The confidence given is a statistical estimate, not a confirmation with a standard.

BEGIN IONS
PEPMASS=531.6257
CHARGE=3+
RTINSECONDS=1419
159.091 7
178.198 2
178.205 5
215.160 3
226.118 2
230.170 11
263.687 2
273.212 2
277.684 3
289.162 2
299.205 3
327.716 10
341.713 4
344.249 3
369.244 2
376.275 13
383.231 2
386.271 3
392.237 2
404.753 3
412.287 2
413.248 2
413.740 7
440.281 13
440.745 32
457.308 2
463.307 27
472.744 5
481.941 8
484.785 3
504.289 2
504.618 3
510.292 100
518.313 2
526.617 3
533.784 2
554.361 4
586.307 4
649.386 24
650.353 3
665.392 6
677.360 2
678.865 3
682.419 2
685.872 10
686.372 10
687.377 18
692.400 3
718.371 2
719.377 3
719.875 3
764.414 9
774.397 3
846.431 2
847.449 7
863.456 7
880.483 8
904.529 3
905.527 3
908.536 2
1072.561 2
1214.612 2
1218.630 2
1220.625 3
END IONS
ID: (+229.16)-RAPQM(+15.99)DWSK(+229.16)
How sure: 99%
Modifications: a TMT 6/10/11-plex tag on the N-terminus, oxidation on M5 and a TMT 6/10/11-plex tag on K9 | Molecular formula: C64[13C]8H115N17[15N]2O19S | Calculated monoisotopic mass: 1591.8546 Da | Bonds covered: 8 of 8 | Source protein: Na(+)/H(+) exchange regulatory cofactor NHE-RF1 (Nherf1, P70441) | Location: 339-347 | Organism: Mus musculus | Neutral mass: 1591.855 Da
Labelled peaks: 510.292 p-64^3; 463.307 y2; 649.386 y3; 440.281 b2-17; 376.275 y1; 230.170 whole tag; 764.414 y4; 880.483 b6-64; 847.449 y5-64; 159.091 immonium W; 665.392 b4-17; 472.744 b6^2; 341.713 b4^2; 554.361 b3; 386.271 b1; 277.684 b3^2; 1072.561 y7-64; 682.419 b4; 457.308 b2

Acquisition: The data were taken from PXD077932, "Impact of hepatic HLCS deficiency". Organism: Mus musculus. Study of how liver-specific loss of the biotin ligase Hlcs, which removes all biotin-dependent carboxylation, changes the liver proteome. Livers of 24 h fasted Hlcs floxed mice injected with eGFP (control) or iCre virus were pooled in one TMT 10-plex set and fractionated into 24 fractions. Recorded for this sample: run type: fraction series; material: liver; genotype: Hlcs floxed; time: 24 h fasted; tmt mix: eGFP-injected control and iCre-injected Hlcs liver knockout; fraction: 2. Proteolytic enzyme: trypsin. Instrument = Orbitrap Fusion Lumos; fragmentation = HCD.